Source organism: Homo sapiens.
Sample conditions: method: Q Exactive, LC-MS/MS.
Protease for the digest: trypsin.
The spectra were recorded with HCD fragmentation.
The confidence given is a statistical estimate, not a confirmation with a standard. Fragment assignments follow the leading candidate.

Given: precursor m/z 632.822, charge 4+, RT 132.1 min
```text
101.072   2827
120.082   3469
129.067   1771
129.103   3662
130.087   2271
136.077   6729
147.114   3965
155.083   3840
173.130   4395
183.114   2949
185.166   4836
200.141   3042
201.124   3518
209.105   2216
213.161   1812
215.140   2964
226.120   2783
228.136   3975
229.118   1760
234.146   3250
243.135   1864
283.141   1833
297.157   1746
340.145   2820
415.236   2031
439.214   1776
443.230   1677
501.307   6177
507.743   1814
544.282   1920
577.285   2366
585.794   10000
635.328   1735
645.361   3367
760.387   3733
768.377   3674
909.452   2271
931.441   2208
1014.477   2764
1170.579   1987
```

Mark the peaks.
y1	147.114
y2	234.146
y5	501.307
y7	645.361
y8	760.387
y13	1170.579
y13++	585.794
y14++	635.328
b2	209.105
b3	340.145
b4	439.214
b7	768.377
b8	931.441
b20++	1014.477
y1-H2O	129.103
y1-NH3	130.087
y13-NH3++	577.285
b9-H2O++	507.743
GA internal	129.067
PG internal	155.083
VT-CO internal	173.130
VT-H2O internal	183.114
VQ-CO internal	200.141
VT internal	201.124
TL internal	215.140
PGA internal	226.120
VQ internal	228.136
LD internal	229.118
PGAG internal	283.141
imm(Q)	101.072
imm(Y)	136.077

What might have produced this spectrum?
AHMVTLDYTVQVPGAGQDGSPGLSK
Reliability: high, 99%
Alternatives: none close